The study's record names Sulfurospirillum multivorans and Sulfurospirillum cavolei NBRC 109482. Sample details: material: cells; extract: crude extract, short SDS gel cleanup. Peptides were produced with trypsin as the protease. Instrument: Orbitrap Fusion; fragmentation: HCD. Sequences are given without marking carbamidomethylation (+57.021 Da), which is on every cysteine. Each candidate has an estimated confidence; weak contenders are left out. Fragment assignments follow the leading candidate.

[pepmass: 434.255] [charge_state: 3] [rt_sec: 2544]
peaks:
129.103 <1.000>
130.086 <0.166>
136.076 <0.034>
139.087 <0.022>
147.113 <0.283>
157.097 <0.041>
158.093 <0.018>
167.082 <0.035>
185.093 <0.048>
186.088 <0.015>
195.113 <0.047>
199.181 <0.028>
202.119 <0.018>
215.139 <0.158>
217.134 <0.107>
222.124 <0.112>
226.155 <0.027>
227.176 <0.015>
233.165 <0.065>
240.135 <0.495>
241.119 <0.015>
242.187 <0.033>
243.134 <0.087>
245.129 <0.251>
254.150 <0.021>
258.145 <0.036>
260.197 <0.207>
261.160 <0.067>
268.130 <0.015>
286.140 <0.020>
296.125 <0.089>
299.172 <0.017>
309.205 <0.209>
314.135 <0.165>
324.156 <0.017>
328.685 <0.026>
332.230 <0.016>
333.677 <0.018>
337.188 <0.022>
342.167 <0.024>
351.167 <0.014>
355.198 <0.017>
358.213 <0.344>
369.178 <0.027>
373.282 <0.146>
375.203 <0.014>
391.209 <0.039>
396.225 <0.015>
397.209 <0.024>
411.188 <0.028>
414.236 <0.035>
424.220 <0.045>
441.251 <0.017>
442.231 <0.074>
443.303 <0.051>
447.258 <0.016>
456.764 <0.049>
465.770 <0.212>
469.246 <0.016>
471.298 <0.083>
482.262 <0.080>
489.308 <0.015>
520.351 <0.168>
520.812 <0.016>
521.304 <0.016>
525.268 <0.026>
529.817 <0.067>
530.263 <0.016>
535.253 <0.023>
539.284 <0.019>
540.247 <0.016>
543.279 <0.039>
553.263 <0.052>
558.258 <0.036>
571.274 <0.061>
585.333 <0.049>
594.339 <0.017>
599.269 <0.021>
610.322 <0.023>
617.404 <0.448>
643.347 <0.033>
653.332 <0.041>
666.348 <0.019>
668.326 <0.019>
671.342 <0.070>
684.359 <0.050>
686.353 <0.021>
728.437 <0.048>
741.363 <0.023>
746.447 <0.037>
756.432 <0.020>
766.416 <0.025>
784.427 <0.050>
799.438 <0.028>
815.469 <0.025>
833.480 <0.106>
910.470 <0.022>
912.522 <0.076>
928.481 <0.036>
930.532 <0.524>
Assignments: 147.113: y1 +K; 260.197: y2 +L; 373.282: y3 +L; 520.351: y4 +F; 617.404: y5 +P; 309.205: y5++; 746.447: y6 +E; 833.480: y7 +S; 930.532: y8 +P; 465.770: y8++; 529.817: y9++ +K; 594.339: y10++ +E; 243.134: b2 +IE; 684.359: b6; 391.209: b7++ +P; 928.481: b8 +F; 129.103: y1-H2O; 130.086: y1-NH3; 242.187: y2-H2O; 728.437: y6-H2O; 815.469: y7-H2O; 912.522: y8-H2O; 456.764: y8-H2O++; 520.812: y9-H2O++; 521.304: y9-NH3++; 585.333: y10-H2O++; 666.348: b6-H2O; 333.677: b6-H2O++; 910.470: b8-H2O; 215.139: a2; 157.097: internal PS-CO; 167.082: internal PS-H2O; 185.093: internal PS; 199.181: internal LL-CO; 217.134: internal PF-CO; 226.155: internal KP; 227.176: internal LL; 233.165: internal FL-CO; 240.135: internal EK-H2O; 245.129: internal PF; 258.145: internal EK; 261.160: internal FL; 296.125: internal PSE-H2O; 314.135: internal PSE; 337.188: internal EKP-H2O; 355.198: internal EKP; 358.213: internal PFL; 411.188: internal PSEP; 442.231: internal EKPS; 471.298: internal PFLL; 558.258: internal PSEPF; 671.342: internal PSEPFL
Sequence: IEKPSEPFLLK
ID confidence: confident, 99%
Mods: none | Theoretical neutral mass: 1299.7438 Da | Bond coverage: 10 of 10 | Source protein: FixG-like membrane-integral 4Fe4S cluster protein (SMUL_0139, A0AA86AIP3) | Protein positions: 387-397 | Species: Sulfurospirillum multivorans | Neutral mass: 1299.743 Da